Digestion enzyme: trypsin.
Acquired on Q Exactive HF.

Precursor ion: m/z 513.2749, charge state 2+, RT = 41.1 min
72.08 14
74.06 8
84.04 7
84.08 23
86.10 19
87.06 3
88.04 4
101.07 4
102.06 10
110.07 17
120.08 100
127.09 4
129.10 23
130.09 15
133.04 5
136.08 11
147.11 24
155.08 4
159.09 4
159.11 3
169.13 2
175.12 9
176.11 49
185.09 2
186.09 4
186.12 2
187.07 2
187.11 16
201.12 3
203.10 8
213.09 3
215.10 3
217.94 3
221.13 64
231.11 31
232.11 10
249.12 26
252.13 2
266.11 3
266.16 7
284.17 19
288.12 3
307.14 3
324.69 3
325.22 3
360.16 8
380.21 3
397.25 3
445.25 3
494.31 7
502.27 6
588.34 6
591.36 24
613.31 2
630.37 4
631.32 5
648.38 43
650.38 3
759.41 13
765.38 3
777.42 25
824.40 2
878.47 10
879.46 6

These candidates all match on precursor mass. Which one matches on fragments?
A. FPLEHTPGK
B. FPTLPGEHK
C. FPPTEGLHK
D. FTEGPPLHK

Answer: D

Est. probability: 0.99
Marked peaks: 147.11 [y_1] | 284.17 [y_2] | 397.25 [y_3] | 494.31 [y_4] | 591.36 [y_5] | 648.38 [y_6] | 324.69 [y_6^2+] | 777.42 [y_7] | 878.47 [y_8] | 249.12 [b_2] | 129.10 [y_1-H2O] | 130.09 [y_1-NH3] | 266.16 [y_2-H2O] | 759.41 [y_7-H2O] | 380.21 [y_7-H2O^2+] | 231.11 [b_2-H2O] | 360.16 [b_3-H2O] | 221.13 [a_2] | 127.09 [int GP-CO] | 155.08 [int GP] | 187.07 [int EG] | 252.13 [int GPP] | 288.12 [int TEG] | 74.06 [imm. T] | 84.04 [imm. E-H2O] | 84.08 [imm. K-NH3] | 86.10 [imm. L/I] | 102.06 [imm. E] | 110.07 [imm. H] | 120.08 [imm. F]